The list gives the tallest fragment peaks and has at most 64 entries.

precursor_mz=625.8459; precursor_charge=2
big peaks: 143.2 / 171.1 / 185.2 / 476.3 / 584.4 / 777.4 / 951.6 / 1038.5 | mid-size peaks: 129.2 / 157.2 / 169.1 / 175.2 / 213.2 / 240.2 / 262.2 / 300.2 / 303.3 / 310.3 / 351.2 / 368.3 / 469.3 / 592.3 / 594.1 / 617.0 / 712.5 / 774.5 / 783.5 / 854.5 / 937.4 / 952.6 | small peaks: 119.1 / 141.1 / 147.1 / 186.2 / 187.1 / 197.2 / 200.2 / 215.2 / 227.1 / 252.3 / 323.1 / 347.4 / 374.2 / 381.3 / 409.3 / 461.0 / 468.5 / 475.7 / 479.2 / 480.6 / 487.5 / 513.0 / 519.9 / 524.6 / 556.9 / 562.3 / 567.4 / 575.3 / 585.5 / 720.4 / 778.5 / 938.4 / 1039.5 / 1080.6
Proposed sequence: AVEPAAQPALGAR - high
Modified residues: none
Molecular formula: C54H91N17O17
Calculated monoisotopic mass: 1249.6779 Da
Explained intensity: 48%
Neutral mass: 1249.677 Da
Residues the ladder does not order: A1-V2, A9-L10, G11-A12
Annotated peaks:
ion	m/z
y6	584.4
y10	951.6
b2	171.1
y10^2+	476.3
a2	143.2
y7	712.5
y8	783.5
y1	175.2
y5-18	469.3
y9	854.5
p-18^2+	617.0
y3	303.3
b3	300.2
y10 iso1	952.6
y1-18	157.2
y11	1080.6
y6-17	567.4
y6 iso1	585.5
y5	487.5

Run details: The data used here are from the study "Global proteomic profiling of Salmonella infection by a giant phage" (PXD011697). The sample under study is from Salmonella phage SPN3US. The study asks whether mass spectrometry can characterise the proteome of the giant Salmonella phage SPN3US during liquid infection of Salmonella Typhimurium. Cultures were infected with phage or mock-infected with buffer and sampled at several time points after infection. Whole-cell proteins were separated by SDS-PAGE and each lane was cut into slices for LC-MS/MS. Experimental condition: material: cells; medium: M9CA medium with glucose. Protease for the digest: trypsin. These spectra were measured on Orbitrap Fusion Lumos. The fragment scans are low resolution (about ±0.5 m/z).